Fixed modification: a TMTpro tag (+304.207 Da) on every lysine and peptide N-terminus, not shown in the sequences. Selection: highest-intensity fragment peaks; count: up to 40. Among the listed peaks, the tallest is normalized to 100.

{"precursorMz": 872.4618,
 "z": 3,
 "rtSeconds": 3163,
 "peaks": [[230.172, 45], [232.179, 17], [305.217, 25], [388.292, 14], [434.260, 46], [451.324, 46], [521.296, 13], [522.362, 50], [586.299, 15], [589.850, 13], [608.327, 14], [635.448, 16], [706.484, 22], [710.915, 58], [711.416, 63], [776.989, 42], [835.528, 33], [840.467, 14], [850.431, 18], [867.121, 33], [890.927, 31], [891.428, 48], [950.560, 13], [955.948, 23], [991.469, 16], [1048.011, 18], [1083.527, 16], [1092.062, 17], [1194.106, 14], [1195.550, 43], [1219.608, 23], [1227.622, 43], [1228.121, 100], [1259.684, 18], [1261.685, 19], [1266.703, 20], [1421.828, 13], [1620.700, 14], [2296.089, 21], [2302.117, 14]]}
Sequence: ESSQNTEDSRLNDEAIAK (0.99)
Modifications: only the fixed ones
Formula: C95[13C]14H181N27[15N]4O42
Share of listed intensity explained: 48%
Peak annotations: 711.416 -> y10(2+)+i, 710.915 -> y10(2+), 522.362 -> y2, 891.428 -> b13(2+)+i, 451.324 -> y1, 434.260 -> b1, 1195.550 -> b8, 835.528 -> y5, 890.927 -> b13(2+), 305.217 -> cleaved tag, 706.484 -> y4, 850.431 -> b5, 635.448 -> y3, 608.327 -> b3, 950.560 -> y6, 521.296 -> b2

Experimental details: Sample species: Mus musculus. Conditions of this sample: run type: fraction series; material: neocortex; fraction: basic pH fraction 30. Proteins were proteolysed with trypsin. These are HCD spectra acquired on Orbitrap Exploris 480.